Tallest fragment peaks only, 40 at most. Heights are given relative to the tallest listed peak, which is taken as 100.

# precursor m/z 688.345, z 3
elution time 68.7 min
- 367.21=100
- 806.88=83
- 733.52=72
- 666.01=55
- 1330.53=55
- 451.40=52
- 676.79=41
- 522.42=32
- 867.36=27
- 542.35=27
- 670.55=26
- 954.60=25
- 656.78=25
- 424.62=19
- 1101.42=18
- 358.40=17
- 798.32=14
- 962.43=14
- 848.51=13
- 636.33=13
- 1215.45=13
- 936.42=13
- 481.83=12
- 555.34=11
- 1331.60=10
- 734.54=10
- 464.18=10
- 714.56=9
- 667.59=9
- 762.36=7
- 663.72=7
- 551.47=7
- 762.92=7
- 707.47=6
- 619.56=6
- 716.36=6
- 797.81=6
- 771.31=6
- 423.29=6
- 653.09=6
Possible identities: {"[+304.2071]-LC[+57.0215]EC[+57.0215]SFNDPNAK[+304.2071]": "secure, 99%"}
Modifications: a TMTpro tag on the N-terminus, carbamidomethylation on C2, carbamidomethylation on C4 and a TMTpro tag on K12; Molecular formula: C75[13C]14H141N19[15N]4O28S2; Matched intensity: 83%; Backbone bonds with an ion: 9 of 11; Residues whose order the peaks leave open: L1-E3
Fragment assignments:
- y4^2, 367.21
- y5^2, 424.62
- y1, 451.40
- y6^2, 481.83
- y2, 522.42
- b6-H2O^2, 542.35
- b6^2, 551.47
- y7^2, 555.34
- y3, 636.33
- b8-H2O^2, 656.78
- b8^2, 666.01
- b3, 707.47
- b9^2, 714.56
- y4-NH3, 716.36
- y4, 733.52
- y4+i, 734.54
- b10-H2O^2, 762.36
- b10^2, 771.31
- b11-H2O^2, 797.81
- b11^2, 806.88
- y5, 848.51
- b4, 867.36
- b5-H2O, 936.42
- b5, 954.60
- y6, 962.43
- b6, 1101.42
- b7, 1215.45
- b8, 1330.53
- b8+i, 1331.60

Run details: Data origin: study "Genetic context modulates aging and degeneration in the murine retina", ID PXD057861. In terms of species, the sample is from Mus musculus. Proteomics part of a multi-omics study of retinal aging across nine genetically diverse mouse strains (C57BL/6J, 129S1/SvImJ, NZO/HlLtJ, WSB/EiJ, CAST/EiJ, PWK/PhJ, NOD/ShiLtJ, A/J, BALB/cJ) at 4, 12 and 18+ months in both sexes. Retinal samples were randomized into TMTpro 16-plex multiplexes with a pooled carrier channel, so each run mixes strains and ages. Sample conditions: material: retina; mixed conditions: nine mouse strains at 4, 12 and 18 months, both sexes, plus pooled carrier channel. Digestion was done with trypsin. Precursors were fragmented using CID; instrument: Orbitrap Eclipse. Expect fragment mass errors of up to 0.5 m/z.